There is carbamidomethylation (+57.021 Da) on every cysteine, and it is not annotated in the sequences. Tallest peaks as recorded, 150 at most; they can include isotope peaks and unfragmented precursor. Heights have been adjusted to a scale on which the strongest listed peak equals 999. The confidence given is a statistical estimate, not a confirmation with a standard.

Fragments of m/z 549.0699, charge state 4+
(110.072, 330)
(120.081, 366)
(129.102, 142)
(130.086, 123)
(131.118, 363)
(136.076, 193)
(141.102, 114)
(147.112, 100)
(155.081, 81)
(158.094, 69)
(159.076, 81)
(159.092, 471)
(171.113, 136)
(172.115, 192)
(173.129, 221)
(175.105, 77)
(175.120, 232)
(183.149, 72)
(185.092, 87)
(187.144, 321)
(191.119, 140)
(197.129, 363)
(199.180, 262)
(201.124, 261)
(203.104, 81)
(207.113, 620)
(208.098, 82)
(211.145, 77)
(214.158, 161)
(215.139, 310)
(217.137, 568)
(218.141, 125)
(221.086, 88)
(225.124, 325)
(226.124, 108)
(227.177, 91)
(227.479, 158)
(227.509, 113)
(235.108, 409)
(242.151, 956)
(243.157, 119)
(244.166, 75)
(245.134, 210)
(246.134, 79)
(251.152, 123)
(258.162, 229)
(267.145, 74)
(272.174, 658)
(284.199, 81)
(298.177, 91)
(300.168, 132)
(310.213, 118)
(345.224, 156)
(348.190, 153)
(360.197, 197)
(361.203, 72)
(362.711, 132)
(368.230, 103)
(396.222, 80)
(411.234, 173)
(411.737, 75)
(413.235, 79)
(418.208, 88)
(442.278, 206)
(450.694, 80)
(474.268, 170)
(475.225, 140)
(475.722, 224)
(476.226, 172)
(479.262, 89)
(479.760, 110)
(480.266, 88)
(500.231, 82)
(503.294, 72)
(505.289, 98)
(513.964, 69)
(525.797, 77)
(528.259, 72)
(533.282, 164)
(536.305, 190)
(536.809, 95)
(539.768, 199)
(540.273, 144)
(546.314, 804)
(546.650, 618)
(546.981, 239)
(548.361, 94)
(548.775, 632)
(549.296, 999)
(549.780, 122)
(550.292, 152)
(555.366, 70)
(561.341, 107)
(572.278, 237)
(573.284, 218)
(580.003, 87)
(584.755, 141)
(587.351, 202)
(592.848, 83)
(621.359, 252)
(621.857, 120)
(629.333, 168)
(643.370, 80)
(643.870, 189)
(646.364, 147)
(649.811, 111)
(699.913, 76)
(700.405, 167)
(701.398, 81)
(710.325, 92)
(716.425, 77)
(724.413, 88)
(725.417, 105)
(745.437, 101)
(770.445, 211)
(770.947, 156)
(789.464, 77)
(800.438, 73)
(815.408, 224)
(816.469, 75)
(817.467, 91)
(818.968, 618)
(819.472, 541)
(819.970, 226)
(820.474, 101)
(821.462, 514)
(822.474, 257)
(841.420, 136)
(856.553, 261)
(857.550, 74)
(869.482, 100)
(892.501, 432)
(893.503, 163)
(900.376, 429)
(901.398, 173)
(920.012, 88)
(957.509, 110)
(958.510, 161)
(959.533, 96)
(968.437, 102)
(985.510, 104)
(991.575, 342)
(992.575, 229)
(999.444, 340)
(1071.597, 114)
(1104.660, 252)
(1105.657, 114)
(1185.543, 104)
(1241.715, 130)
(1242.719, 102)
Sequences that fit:
* LQITTPGAGLHLVAPHLEGIR 99%
Molecular formula: C99H165N29O27; Error: +3.4 ppm; Intensity explained: 36%; Bonds covered: 15 of 20; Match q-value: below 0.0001; Protein match: Zinc finger protein 185 with LIM domain (ZNF185, A0A3Q1MPD6); Position in protein: 253-273; Species: Bos taurus; Measured neutral mass: 2192.250 Da; Order not shown by the fragments: L1-Q2, G7-L10, G19-I20
Annotated peaks: 110.07 is immonium H, 158.09 is y1-NH3, 175.12 is y1, 214.16 is a2, 225.12 is b2-NH3, 242.15 is b2, 243.16 is b2+i, 284.20 is internal LVA, 298.18 is y8^3, 345.22 is y3, 362.71 is y6^2, 396.22 is internal PGAGL, 411.23 is y7^2, 411.74 is y7^2+i, 474.27 is y4, 513.96 is y15^3, 533.28 is internal PGAGLH, 536.31 is b16^3, 546.31 is y16^3, 546.65 is y16^3+i, 546.98 is y16^3+2i, 580.00 is y17^3, 587.35 is y5, 592.85 is b12-H2O^2, 621.36 is y11^2, 621.86 is y11^2+i, 724.41 is y6, 770.45 is y15^2, 770.95 is y15^2+i, 818.97 is y16^2, 819.47 is y16^2+i, 819.97 is y16^2+2i, 820.47 is y16^2+3i, 821.46 is y7, 869.48 is y17^2, 892.50 is y8, 893.50 is y8+i, 920.01 is y18^2, 991.58 is y9, 992.58 is y9+i, 1071.60 is b11-H2O, 1104.66 is y10, 1105.66 is y10+i, 1241.72 is y11, 1242.72 is y11+i

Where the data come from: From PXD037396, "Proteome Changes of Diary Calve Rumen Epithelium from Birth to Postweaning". Derived from Bos taurus. Sample details: strain: Holstein; material: rumen epithelium. The protease here was trypsin. Acquired on Q Exactive HF with HCD.